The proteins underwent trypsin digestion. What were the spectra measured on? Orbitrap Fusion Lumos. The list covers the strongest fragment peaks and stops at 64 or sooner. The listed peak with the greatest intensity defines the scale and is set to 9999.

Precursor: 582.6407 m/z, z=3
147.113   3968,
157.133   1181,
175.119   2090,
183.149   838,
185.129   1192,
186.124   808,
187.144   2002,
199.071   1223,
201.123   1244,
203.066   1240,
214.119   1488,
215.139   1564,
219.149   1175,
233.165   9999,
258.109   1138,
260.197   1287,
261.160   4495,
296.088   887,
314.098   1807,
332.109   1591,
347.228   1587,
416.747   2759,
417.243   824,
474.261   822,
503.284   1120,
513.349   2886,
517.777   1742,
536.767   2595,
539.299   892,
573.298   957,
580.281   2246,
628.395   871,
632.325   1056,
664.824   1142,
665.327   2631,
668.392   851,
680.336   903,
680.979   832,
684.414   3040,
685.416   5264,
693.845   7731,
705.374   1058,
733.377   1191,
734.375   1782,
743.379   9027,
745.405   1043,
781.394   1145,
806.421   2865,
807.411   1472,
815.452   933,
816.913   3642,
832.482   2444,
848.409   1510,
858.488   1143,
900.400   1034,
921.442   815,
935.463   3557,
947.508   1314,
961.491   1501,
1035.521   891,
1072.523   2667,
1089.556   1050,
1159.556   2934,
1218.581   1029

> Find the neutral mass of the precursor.
By the relation M = (m/z − 1.00728) × 3, M is 1744.900 Da.

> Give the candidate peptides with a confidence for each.
1) LFVGGLSHETTQESLK - almost certain

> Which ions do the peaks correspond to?
233.165 (a2), 743.379 (y14^2), 693.845 (y13^2), 261.160 (b2), 147.113 (y1), 816.913 (y15^2), 935.463 (y8), 1159.556 (y10), 806.421 (y7), 1072.523 (y9), 665.327 (y12^2), 536.767 (y9^2), 580.281 (y10^2), 734.375 (y14-H2O^2), 347.228 (y3), 214.119 (VGG internal), 260.197 (y2), 201.123 (LS internal), 258.109 (QE internal), 705.374 (y6), 417.243 (b4)

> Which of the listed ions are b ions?
b2 and b4.

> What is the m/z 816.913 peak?
That's y15^2 at m/z 816.913, in other words the last 15 residues (FVGGLSHETTQESLK), charge 2+.